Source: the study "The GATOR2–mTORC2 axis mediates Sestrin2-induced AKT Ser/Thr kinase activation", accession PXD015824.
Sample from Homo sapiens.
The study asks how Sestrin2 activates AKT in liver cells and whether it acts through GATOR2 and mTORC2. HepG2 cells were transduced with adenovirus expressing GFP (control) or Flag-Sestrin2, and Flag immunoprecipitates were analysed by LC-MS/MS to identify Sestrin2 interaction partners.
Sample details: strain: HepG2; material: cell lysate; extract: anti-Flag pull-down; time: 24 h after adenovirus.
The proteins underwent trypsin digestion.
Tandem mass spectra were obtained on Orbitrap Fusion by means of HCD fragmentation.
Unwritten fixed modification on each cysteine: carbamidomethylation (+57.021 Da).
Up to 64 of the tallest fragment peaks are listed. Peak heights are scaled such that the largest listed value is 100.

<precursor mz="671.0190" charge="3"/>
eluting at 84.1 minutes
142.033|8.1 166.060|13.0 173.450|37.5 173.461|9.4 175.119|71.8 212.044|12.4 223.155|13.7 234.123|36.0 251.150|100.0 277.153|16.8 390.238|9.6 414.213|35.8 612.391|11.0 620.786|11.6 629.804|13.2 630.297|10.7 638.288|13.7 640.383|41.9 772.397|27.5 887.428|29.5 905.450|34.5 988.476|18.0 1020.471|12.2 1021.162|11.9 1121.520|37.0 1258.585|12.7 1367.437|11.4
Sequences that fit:
1. LHYLLLHTDGPLASSW[Dioxidation]R | 85%
2. something unlisted | 15%
Mods: dioxidation on W16
Chemical formula: C92H139N25O26
Calculated monoisotopic mass: 2010.0323 Da
Precursor error: +1.4 ppm
Bonds covered: 9 of 16
Neutral mass: 2010.035 Da
Assignments: 251.150 = b2, 175.119 = y1, 640.383 = b5, 1121.520 = y10, 414.213 = b3, 905.450 = y8, 887.428 = y8-H2O, 277.153 = int(YL), 638.288 = y5, 223.155 = a2, 629.804 = y11 2+, 1258.585 = y11, 1020.471 = y9, 620.786 = y11-H2O 2+, 612.391 = a5, 390.238 = int(YLL)